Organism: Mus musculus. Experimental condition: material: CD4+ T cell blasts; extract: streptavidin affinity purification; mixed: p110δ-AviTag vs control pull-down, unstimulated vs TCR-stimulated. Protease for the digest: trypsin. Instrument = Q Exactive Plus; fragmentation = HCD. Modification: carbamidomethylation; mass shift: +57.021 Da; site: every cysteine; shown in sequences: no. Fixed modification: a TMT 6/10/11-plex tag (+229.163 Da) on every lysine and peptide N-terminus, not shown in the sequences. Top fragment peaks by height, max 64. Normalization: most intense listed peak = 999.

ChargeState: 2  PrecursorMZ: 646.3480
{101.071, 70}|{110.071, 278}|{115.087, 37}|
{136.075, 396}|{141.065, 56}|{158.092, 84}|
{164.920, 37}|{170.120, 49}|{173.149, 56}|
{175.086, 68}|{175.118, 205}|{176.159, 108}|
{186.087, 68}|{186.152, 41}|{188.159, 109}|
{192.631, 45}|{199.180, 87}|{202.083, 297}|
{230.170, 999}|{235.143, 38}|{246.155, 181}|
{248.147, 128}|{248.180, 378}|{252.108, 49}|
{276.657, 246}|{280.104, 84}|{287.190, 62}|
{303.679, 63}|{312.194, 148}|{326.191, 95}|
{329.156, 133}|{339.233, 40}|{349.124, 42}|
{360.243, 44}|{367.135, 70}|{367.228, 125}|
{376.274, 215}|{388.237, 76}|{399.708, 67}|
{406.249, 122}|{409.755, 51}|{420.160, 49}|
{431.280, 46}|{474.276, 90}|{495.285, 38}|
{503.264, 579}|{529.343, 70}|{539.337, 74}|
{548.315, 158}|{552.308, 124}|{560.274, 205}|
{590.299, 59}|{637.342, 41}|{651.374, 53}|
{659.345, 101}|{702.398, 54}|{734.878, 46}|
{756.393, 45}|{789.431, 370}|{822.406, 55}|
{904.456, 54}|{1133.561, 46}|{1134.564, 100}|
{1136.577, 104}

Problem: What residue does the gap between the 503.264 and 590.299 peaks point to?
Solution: That is a gap of 87.035, so it matches serine (S) (residue mass 87.032).

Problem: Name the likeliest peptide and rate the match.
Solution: GTN[Deamidated]SYYK
How sure: high

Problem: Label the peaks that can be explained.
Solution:
376.274,y1
539.337,y2
702.398,y3
789.431,y4
904.456,y5
287.190,b1
388.237,b2
503.264,b3
590.299,b4
360.243,a2
637.342,p-H2O++
136.075,imm(Y)
230.170,intact tag